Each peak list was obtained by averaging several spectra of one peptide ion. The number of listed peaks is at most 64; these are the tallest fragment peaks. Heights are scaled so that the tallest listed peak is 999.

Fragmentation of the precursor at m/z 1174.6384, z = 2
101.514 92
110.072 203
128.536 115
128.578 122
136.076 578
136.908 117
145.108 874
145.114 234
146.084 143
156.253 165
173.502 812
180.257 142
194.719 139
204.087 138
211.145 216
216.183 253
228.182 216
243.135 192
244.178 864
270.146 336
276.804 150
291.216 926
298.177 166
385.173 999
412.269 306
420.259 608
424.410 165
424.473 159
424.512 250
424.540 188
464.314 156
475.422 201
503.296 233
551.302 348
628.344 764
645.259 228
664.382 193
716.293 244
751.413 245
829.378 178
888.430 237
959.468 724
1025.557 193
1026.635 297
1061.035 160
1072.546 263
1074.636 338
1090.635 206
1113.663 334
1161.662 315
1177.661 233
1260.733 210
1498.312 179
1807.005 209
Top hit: (itraq4)-VPATDMEALVSP(ox)LLSLMEK(itraq4)
Reliability: 0.65
Competing matches: (itraq4)-VPATDM(ox)EALVSPLLSLMEK(itraq4) - 0.30
Peak assignments for the leading candidate:
101.514 92 unknown
110.072 203 unknown
128.536 115 unknown
128.578 122 unknown
136.076 578 unknown
136.908 117 unknown
145.108 874 tag ion
145.114 234 unknown
146.084 143 unknown
156.253 165 unknown
173.502 812 unknown
180.257 142 unknown
194.719 139 unknown
204.087 138 unknown
211.145 216 unknown
216.183 253 a1
228.182 216 unknown
243.135 192 unknown
244.178 864 b1
270.146 336 PAT internal
276.804 150 unknown
291.216 926 y1
298.177 166 unknown
385.173 999 PATD internal
412.269 306 b3
420.259 608 y2
424.410 165 unknown
424.473 159 unknown
424.512 250 unknown
424.540 188 unknown
464.314 156 unknown
475.422 201 unknown
503.296 233 unknown
551.302 348 y3
628.344 764 b5
645.259 228 PATDME internal
664.382 193 y4
716.293 244 unknown
751.413 245 y5
829.378 178 unknown
888.430 237 b7
959.468 724 b8
1025.557 193 unknown
1026.635 297 unknown
1061.035 160 unknown
1072.546 263 b9
1074.636 338 unknown
1090.635 206 y8
1113.663 334 unknown
1161.662 315 unknown
1177.661 233 y9
1260.733 210 unknown
1498.312 179 unknown
1807.005 209 unknown

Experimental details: The sample was prepared from Plasmodium falciparum. Fragmentation used: HCD.